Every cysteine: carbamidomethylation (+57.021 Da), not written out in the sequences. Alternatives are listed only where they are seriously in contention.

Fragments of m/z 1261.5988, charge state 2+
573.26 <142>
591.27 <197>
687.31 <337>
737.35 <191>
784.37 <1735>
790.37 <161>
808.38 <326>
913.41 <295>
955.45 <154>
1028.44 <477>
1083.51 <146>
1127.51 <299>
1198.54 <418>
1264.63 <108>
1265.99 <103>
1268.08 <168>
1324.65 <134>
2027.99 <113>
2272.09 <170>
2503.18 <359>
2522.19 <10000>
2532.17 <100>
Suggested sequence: SYSASIQAFQQIAVDEPPPEGCK (confidence 0.99)
PTMs: only the fixed ones | Formula: C110H168N28O38S | Mass error: +1.4 ppm | Bond coverage: 11 of 22 | Observed mass: 2521.183 Da | Residues the ladder does not order: S1-Y2, S3-Q7, Q11-I12, P18-K23
Labelled peaks:
573.26 <142> ?
591.27 <197> b6-H2O
687.31 <337> y6
737.35 <191> b7
784.37 <1735> y7
790.37 <161> b8-H2O
808.38 <326> b8
913.41 <295> y8
955.45 <154> b9
1028.44 <477> y9
1083.51 <146> b10
1127.51 <299> y10
1198.54 <418> y11
1264.63 <108> ?
1265.99 <103> ?
1268.08 <168> ?
1324.65 <134> b12
2027.99 <113> ?
2272.09 <170> y21
2503.18 <359> ?
2522.19 <10000> parent
2532.17 <100> ?

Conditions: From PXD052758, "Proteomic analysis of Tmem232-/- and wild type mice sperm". The biological material was derived from Mus musculus. Sample conditions: material: sperm from caudal epididymis; time: 8 weeks old; multiplexed genotypes: Tmem232 knockout and wild type. Peptides were generated by digestion with trypsin. For these measurements the instrument was timsTOF Pro. Peaks come from MaxQuant's processed lists, in which most multiply charged fragments are given as 1+.